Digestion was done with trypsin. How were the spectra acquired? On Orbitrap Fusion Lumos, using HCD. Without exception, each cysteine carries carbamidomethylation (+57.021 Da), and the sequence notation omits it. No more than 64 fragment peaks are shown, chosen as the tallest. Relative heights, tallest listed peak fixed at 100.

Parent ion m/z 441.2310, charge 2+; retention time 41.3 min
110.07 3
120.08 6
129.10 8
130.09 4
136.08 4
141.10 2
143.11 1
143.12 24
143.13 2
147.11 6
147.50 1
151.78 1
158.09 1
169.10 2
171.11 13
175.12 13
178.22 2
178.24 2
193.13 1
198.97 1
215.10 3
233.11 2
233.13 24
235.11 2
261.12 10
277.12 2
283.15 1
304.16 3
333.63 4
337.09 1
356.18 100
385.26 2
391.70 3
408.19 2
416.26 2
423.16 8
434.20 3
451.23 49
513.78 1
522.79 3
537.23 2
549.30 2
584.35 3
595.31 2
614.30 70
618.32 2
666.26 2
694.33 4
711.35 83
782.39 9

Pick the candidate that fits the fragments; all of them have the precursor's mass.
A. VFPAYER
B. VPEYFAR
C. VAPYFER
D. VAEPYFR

(C)
Matches among the b and y ions: 4 for A, 3 for B, 9 for C and 6 for D.

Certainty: confident
Peaks accounted for: y5(2+) = 356.18, y5 = 711.35, y4 = 614.30, y3 = 451.23, a2 = 143.12, int PY-28 = 233.13, b2 = 171.11, y1 = 175.12, int PY = 261.12, y6 = 782.39, Imm-F = 120.08, Imm-Y = 136.08, y3-17 = 434.20, y6(2+) = 391.70, y2 = 304.16, int PYF = 408.19, int AP = 169.10, int AP-28 = 141.10, int FE = 277.12, int PYFE = 537.23, y1-17 = 158.09